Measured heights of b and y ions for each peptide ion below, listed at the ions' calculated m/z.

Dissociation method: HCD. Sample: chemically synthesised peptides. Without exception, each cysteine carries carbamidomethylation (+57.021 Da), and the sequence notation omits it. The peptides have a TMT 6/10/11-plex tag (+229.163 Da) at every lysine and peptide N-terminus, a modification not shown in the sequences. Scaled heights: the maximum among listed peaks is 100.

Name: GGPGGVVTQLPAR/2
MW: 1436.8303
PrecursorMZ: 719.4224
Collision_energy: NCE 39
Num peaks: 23
175.119 73 y1
246.156 4 y2
287.192 46 b1
343.209 57 y3
344.213 59 b2
441.266 4 b3
442.272 3 y8++
456.293 20 y4
498.287 13 b4
555.309 53 b5
584.352 11 y5
654.377 100 b6
685.399 19 y6
753.446 48 b7
784.468 17 y7
854.493 25 b8
883.536 4 y8
940.557 8 y9
982.552 35 b9
997.579 8 y10
1094.632 24 y11
1095.636 19 b10
1151.653 14 y12

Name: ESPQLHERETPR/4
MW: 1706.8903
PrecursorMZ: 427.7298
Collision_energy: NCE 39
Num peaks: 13
175.119 37 y1
272.172 14 y2
308.826 8 y7+++
329.685 10 y5++
359.213 40 b1
373.219 3 y3
394.206 11 y6++
446.245 100 b2
462.736 38 y7++
502.262 9 y4
519.278 43 y8++
583.307 15 y9++
671.356 15 b4

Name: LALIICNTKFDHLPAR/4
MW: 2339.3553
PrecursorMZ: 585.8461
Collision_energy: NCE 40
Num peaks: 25
175.119 19 y1
246.156 2 y2
297.180 2 y5++
343.209 32 y3
343.254 14 b1
414.291 52 b2
456.293 10 y4
527.375 100 b3
529.947 1 y11+++
593.352 40 y5
606.856 5 y8++
629.031 1 b12+++
640.460 60 b4
657.380 6 y9++
708.379 5 y6
714.401 12 y10++
743.465 2 b9++
753.544 12 b5
794.417 19 y11++
816.999 1 b10++
850.959 7 y12++
855.447 6 y7
874.513 7 b11++
907.501 1 y13++
913.574 2 b6

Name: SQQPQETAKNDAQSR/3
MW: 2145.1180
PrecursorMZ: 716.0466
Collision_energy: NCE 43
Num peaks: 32
175.119 36 y1
262.151 10 y2
317.202 35 b1
390.210 6 y3
445.261 59 b2
461.247 100 y4
524.291 3 y7++
559.809 5 y8++
573.319 76 b3
576.274 7 y5
610.333 9 y9++
670.372 2 b4
674.855 2 y10++
690.317 8 y6
728.912 2 b9++
738.884 2 y11++
785.933 1 b10++
787.410 18 y12++
798.431 6 b5
843.447 16 b11++
878.965 2 b12++
915.469 1 y14++
927.473 8 b6
942.994 2 b13++
986.510 7 b14++
1028.521 2 b7
1047.574 2 y7
1099.558 1 b8
1118.612 2 y8
1219.659 3 y9
1348.702 2 y10
1573.813 3 y12

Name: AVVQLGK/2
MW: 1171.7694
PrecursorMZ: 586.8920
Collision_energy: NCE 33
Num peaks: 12
301.207 88 b1
376.276 23 y1
400.276 100 b2
433.297 72 y2
499.344 58 b3
546.381 49 y3
627.403 54 b4
674.440 45 y4
740.487 25 b5
773.508 46 y5
797.508 7 b6
872.577 25 y6

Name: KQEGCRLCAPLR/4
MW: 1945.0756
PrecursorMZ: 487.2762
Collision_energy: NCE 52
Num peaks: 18
175.119 100 y1
193.132 3 y3++
288.203 9 y2
294.218 13 b1++
358.247 10 b2++
385.256 23 y3
406.566 11 b6+++
422.768 13 b3++
451.279 12 b4++
456.293 15 y4
497.604 2 b8+++
531.294 10 b5++
551.784 2 y9++
587.428 3 b1
616.324 19 y5
680.335 2 y11++
729.408 10 y6
1045.539 2 y8

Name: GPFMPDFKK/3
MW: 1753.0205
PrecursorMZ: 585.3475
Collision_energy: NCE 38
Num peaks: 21
287.192 21 b1
367.270 3 y2++
376.276 16 y1
384.244 2 b2
440.805 100 y3++
498.318 1 y4++
531.313 22 b3
546.845 38 y5++
612.365 14 y6++
662.353 26 b4
685.899 4 y7++
689.883 5 b8++
733.534 2 y2
734.425 21 y8++
874.433 31 b6
880.602 5 y3
995.629 2 y4
1021.501 1 b7
1092.682 18 y5
1223.722 2 y6
1370.791 1 y7

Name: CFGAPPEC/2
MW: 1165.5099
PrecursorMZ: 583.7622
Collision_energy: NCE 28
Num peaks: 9
179.048 22 y1
390.201 3 b1
405.144 15 y3
502.197 65 y4
537.269 2 b2
594.291 18 b3
665.328 100 b4
762.381 5 b5
988.476 14 b7

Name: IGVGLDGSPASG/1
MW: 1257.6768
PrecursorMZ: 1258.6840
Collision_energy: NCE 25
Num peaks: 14
331.161 17 y4
343.254 21 b1
400.276 9 b2
418.193 2 y5
499.344 37 b3
556.366 9 b4
669.450 18 b5
760.347 4 y9
784.477 100 b6
841.498 9 b7
916.437 10 y11
928.530 54 b8
1096.620 3 b10
1183.652 2 b11

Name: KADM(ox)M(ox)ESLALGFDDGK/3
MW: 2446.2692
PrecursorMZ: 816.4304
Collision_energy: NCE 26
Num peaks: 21
376.276 15 y1
387.250 45 b3++
433.297 40 y2
490.766 5 y7++
548.324 25 y3
598.806 10 b6++
642.322 20 b7++
663.351 30 y4
698.864 45 b8++
734.383 95 b9++
790.925 70 b10++
810.419 70 y5
819.436 30 b11++
867.441 100 y6
892.970 10 b12++
950.483 10 b13++
980.525 40 y7
1007.997 20 b14++
1051.562 30 y8
1164.646 5 y9
1251.678 5 y10

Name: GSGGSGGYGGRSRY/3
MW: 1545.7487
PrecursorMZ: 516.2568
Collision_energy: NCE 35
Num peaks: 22
182.081 6 y1
287.192 6 b1
291.161 2 y4++
319.672 2 y5++
338.182 5 y2
348.183 10 y6++
374.224 6 b2
425.214 16 y3
429.714 4 y7++
431.245 14 b3
486.736 5 y9++
488.267 40 b4
530.252 2 y10++
558.763 2 y11++
561.778 11 b11++
575.299 24 b5
587.273 11 y12++
630.789 11 y13++
632.320 24 b6
689.342 100 b7
852.405 4 b8
909.426 1 b9

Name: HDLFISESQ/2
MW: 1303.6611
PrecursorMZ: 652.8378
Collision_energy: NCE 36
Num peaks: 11
147.076 43 y1
234.108 37 y2
367.229 12 b1
371.708 9 b4++
471.766 2 b6++
482.256 64 b2
595.340 84 b3
742.409 100 b4
855.493 22 b5
942.525 10 b6
1071.567 6 b7

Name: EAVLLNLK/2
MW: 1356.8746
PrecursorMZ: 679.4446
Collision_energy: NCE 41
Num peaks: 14
359.213 58 b1
376.276 54 y1
430.250 87 b2
489.360 27 y2
529.318 100 b3
603.403 41 y3
642.402 76 b4
716.487 36 y4
755.486 41 b5
829.571 29 y5
869.529 29 b6
928.639 12 y6
982.613 8 b7
999.676 12 y7